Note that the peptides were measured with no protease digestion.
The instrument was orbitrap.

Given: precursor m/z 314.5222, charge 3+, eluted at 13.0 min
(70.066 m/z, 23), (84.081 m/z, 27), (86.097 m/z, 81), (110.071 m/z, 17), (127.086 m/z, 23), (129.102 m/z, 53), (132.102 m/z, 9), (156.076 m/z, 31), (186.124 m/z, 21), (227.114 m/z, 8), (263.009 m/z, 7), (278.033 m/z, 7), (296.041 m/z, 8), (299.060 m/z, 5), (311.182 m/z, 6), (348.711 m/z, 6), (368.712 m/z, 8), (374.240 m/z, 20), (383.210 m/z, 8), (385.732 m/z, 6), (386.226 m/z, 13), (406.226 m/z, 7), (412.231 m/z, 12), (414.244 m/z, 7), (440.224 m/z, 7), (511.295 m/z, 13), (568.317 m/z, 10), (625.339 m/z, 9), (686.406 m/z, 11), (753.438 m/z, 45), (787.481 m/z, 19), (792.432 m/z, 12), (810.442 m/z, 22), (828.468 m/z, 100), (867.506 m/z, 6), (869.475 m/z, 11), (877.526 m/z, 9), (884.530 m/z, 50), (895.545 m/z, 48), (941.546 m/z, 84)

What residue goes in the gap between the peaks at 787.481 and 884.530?
A gap of 97.049 fits proline (P), residue mass 97.053.

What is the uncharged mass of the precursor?
940.545 Da, obtained as 3 × (m/z − 1.00728).

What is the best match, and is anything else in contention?
GPREKGKGL [99%]

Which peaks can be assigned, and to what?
[(941.546, "p+"), (86.097, "Imm-L/I"), (884.530, "y8+"), (753.438, "b7+"), (84.081, "Imm-K-NH3"), (127.086, "a2+"), (70.066, "Imm-P"), (374.240, "y4+"), (787.481, "y7+"), (511.295, "int PREK"), (412.231, "a4+"), (568.317, "b5+"), (132.102, "y1+"), (625.339, "b6+"), (368.712, "b7-NH3++"), (414.244, "int REK"), (440.224, "b4+"), (311.182, "b3+"), (385.732, "y7-NH3++"), (867.506, "y8-NH3+")]

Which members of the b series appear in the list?
b3, b4, b5, b6 and b7.

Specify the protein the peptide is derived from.
Zinc finger protein with KRAB and SCAN domains 1 (ZKSCAN1, P17029), residues 346 to 354.